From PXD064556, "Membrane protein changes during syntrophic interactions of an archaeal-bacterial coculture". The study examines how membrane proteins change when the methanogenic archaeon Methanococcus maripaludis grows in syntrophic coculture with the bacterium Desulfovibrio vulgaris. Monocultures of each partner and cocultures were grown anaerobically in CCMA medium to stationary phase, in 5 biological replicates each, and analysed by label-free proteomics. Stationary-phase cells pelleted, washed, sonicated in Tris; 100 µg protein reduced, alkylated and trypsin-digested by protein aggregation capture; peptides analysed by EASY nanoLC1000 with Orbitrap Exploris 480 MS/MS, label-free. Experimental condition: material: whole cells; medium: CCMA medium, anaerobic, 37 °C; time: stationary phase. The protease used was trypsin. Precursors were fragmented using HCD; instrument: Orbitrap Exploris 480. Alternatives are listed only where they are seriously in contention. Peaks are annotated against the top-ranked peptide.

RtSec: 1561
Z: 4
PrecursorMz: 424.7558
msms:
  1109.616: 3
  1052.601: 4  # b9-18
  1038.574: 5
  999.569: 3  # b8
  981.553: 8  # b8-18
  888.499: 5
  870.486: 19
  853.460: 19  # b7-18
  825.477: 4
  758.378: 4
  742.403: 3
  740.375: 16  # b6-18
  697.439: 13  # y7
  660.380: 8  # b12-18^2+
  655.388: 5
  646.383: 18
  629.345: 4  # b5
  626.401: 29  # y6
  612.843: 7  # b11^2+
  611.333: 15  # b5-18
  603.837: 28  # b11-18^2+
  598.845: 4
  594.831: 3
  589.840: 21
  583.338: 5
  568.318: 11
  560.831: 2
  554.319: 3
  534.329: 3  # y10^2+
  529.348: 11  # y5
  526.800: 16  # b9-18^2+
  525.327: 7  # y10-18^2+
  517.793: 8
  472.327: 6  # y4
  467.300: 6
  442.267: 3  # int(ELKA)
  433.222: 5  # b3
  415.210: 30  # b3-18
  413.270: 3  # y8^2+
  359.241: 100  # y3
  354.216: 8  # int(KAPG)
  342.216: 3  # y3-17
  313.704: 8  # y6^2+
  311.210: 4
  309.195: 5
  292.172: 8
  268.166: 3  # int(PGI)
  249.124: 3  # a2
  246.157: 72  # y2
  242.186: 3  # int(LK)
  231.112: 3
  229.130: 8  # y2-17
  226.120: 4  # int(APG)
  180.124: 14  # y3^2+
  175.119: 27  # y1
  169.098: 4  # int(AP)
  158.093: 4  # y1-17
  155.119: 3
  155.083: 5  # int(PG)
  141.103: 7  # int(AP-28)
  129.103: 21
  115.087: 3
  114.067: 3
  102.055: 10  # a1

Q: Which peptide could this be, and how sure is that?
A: EFRPVELKAPGIIAR
Estimated probability: 0.99

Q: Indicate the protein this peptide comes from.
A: ATP synthase subunit alpha (atpA, Q72E02, Nitratidesulfovibrio vulgaris), residues 125 to 139.

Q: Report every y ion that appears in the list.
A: y1, y2, y3, y4, y5, y6, y7, y8 and y10.

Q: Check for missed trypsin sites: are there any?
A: Missed after K8; count 1.